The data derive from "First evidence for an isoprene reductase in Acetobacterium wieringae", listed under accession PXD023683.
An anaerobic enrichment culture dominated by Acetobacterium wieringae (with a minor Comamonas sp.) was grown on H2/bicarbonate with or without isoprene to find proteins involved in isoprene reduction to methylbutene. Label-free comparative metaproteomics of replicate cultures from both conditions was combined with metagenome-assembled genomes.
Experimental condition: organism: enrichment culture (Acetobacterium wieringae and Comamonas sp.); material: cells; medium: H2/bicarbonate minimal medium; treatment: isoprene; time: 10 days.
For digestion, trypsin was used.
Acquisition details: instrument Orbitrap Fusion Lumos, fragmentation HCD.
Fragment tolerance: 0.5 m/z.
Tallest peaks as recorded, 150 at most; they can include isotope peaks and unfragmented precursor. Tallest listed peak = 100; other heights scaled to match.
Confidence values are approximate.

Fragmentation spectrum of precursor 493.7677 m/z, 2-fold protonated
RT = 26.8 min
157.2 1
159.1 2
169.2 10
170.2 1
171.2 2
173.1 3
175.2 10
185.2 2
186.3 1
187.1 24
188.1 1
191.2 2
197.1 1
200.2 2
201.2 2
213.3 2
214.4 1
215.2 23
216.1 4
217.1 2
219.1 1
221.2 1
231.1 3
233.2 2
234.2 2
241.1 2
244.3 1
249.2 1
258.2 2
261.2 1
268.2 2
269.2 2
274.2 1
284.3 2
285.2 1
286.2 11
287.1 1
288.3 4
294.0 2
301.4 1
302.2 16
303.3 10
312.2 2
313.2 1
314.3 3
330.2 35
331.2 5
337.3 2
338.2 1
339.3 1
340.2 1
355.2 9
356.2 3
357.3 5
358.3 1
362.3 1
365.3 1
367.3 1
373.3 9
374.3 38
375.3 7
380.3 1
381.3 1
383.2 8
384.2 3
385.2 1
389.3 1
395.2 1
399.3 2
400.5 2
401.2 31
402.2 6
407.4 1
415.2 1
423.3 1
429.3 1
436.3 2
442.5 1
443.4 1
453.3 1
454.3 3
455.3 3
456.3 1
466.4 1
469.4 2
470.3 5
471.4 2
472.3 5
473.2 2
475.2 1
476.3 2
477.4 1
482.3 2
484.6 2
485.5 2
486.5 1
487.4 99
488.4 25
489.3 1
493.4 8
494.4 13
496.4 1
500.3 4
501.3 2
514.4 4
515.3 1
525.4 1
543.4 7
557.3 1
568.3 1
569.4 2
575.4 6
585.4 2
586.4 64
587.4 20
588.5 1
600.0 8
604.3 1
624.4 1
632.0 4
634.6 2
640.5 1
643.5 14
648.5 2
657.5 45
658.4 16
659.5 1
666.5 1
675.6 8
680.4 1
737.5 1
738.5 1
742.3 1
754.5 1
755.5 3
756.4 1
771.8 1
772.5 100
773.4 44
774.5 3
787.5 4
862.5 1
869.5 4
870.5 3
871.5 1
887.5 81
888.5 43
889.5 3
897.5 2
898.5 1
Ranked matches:
1. VDDAVLAQR 0.99
PTMs: none
Formula: C41H71N13O15
Calculated monoisotopic mass: 985.5193 Da
Precursor mass error: +1.6 ppm
Cleavages seen: 8 of 8
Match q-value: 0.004
Interpreted peaks:
175.2 → y1+
187.1 → a2+
215.2 → b2+
286.2 → y2-NH3+
302.2 → a3+
303.3 → y2+
312.2 → b3-H2O+
330.2 → b3+
357.3 → y3-NH3+
358.3 → y3-NH3+ iso1
373.3 → a4+
374.3 → y3+
375.3 → y3+ iso1
383.2 → b4-H2O+
401.2 → b4+
402.2 → b4+ iso1
470.3 → y4-NH3+
471.4 → y4-NH3+ iso1
472.3 → a5+
487.4 → y4+
488.4 → y4+ iso1
500.3 → b5+
501.3 → b5+ iso1
569.4 → y5-NH3+
585.4 → a6+
586.4 → y5+
587.4 → y5+ iso1
657.5 → y6+
658.4 → y6+ iso1
755.5 → y7-NH3+
756.4 → y7-NH3+ iso1
772.5 → y7+
773.4 → y7+ iso1
869.5 → y8-H2O+
887.5 → y8+
888.5 → y8+ iso1